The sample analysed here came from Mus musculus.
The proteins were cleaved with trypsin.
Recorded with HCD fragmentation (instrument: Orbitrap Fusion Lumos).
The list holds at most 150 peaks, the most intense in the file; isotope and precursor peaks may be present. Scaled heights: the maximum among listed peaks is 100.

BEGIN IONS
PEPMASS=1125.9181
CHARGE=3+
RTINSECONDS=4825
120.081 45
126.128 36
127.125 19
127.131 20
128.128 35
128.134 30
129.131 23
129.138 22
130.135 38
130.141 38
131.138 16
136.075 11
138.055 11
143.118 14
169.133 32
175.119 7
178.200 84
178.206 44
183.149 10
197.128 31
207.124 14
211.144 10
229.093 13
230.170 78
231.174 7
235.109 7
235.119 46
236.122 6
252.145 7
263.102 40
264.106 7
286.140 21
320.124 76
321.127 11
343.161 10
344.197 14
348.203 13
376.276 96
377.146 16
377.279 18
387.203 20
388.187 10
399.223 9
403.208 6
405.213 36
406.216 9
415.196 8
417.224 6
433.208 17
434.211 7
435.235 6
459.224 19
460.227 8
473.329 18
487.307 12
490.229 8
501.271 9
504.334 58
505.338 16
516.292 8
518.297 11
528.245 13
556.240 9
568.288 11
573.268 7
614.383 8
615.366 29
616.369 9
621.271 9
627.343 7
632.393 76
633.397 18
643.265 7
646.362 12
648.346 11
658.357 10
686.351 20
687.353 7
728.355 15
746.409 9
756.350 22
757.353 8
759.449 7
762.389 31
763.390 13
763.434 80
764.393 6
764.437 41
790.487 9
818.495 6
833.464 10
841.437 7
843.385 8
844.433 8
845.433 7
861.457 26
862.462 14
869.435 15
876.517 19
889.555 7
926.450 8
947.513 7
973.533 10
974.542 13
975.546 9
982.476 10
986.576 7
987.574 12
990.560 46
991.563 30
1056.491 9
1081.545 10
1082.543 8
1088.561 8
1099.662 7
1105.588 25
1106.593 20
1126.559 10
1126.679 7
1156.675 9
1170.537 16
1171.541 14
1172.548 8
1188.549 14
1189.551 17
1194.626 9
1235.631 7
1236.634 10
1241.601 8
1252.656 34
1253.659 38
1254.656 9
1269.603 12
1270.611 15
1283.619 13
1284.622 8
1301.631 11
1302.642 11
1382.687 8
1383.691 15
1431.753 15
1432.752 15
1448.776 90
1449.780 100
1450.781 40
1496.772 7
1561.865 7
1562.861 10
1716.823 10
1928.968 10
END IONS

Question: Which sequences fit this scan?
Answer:
#1 FDGILGMGYPHISVNNVLPVFDNLMQQK(+229.16) (almost certain)

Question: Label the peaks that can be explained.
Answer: 120.08 F immonium, 126.13 reporter, 127.13 reporter, 127.13 reporter, 128.13 reporter, 128.13 reporter, 129.13 reporter, 129.14 reporter, 130.14 reporter, 130.14 reporter, 131.14 reporter, 136.08 Y immonium, 169.13 int PV-CO, 183.15 int LP-CO, 197.13 int PV, 207.12 int PH-CO, 211.14 int LP, 229.09 int NN, 230.17 whole tag, 231.17 whole tag M+1, 235.11 a2, 235.12 int PH, 236.12 int PH M+1, 263.10 b2, 264.11 b2 M+1, 286.14 int DGI, 320.12 b3, 321.13 b3 M+1, 343.16 int DNL, 344.20 int PVF, 348.20 int PHI, 376.28 y1, 377.15 int FDN, 377.28 y1 M+1, 399.22 int DGIL, 405.21 a4, 406.22 a4 M+1, 415.20 b4-H2O, 433.21 b4, 434.21 b4 M+1, 435.24 int PHIS, 459.22 int PVFD, 460.23 int PVFD M+1, 487.31 y2-NH3, 490.23 int FDNL, 504.33 y2, 505.34 y2 M+1, 573.27 int PVFDN, 614.38 y3-H2O, 615.37 y3-NH3, 616.37 y3-NH3 M+1, 632.39 y3, 633.40 y3 M+1, 648.35 int PHISVN, 686.35 int PVFDNL, 687.35 int PVFDNL M+1, 746.41 y4-NH3, 763.43 y4, 764.44 y4 M+1, 876.52 y5, 973.53 y6-NH3, 990.56 y6, 991.56 y6 M+1, 1088.56 y7-NH3, 1105.59 y7, 1106.59 y7 M+1, 1170.54 b11-H2O, 1171.54 b11-H2O M+1, 1172.55 b11-H2O M+2, 1188.55 b11, 1189.55 b11 M+1, 1235.63 y8-NH3, 1236.63 y8-NH3 M+1, 1252.66 y8, 1253.66 y8 M+1, 1254.66 y8 M+2, 1283.62 b12-H2O, 1284.62 b12-H2O M+1, 1301.63 b12, 1302.64 b12 M+1, 1431.75 y10-NH3, 1432.75 y10-NH3 M+1, 1448.78 y10, 1449.78 y10 M+1, 1450.78 y10 M+2, 1561.87 y11, 1562.86 y11 M+1

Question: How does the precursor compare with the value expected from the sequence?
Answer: Using the theoretical m/z of 1125.9192, one obtains an error of -1.0 ppm.

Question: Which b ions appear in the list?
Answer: b2, b3, b4, b11 and b12.

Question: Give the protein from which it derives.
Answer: Cathepsin D (Ctsd, P18242), residues 193 to 220 (other genes whose proteins hold it: 1).